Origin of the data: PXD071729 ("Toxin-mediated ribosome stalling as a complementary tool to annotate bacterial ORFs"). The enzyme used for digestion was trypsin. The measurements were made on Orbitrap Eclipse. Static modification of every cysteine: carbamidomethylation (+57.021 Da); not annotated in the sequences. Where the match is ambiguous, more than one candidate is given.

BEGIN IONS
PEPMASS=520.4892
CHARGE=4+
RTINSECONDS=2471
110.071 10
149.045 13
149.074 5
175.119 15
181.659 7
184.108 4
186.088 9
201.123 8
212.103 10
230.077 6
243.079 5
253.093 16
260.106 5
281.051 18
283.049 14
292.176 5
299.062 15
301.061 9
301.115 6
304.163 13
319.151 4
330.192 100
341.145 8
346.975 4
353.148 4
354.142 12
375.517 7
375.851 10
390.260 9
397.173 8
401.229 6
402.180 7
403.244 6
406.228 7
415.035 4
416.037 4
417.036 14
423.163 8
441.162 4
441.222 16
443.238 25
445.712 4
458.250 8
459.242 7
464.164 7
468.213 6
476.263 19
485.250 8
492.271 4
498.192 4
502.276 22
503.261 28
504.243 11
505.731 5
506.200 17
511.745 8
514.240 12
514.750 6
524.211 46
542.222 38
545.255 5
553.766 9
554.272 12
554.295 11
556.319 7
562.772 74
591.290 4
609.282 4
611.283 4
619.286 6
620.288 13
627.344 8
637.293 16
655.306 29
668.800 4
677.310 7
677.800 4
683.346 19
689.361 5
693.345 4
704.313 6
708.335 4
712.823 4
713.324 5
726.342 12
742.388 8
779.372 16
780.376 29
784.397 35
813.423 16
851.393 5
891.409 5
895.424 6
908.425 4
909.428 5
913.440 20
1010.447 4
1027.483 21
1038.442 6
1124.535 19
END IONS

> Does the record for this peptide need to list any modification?
None to report.

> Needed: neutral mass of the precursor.
2077.928 Da, calculated as (m/z − 1.00728) × 4.

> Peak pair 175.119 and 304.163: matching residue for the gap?
The peaks are 129.044 apart, matching glutamate (E) with residue mass 129.043.

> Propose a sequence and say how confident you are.
1. HDTSTLANDPNETELHER (confident, 99%)

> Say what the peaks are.
175.119	y1+
304.163	y2+
441.222	y3+
683.346	y5+
784.397	y6+
913.440	y7+
1027.483	y8+
514.240	y8++
1124.535	y9+
562.772	y9++
375.517	y9+++
620.288	y10++
677.310	y11++
712.823	y12++
253.093	b2+
354.142	b3+
542.222	b5+
655.306	b6+
726.342	b7+
895.424	y7-H2O+
1010.447	y8-NH3+
505.731	y8-NH3++
553.766	y9-H2O++
611.283	y10-H2O++
668.800	y11-NH3++
704.313	y12-NH3++
423.163	b4-H2O+
524.211	b5-H2O+
637.293	b6-H2O+
319.151	b6-H2O++
708.335	b7-H2O+
184.108	internal-PN-CO
186.088	internal-AN
212.103	internal-PN
230.077	internal-ND
301.115	internal-AND
341.145	internal-PNE
110.071	H immonium
375.851	y9+++ isotope
554.272	y9-H2O++ isotope
713.324	y12++ isotope
Likely interfering peptide: EVADALPNGR/2 at m/z 521.27, with y4+ 443.238, y5+ 556.319, y7+ 742.388, y8+ 813.423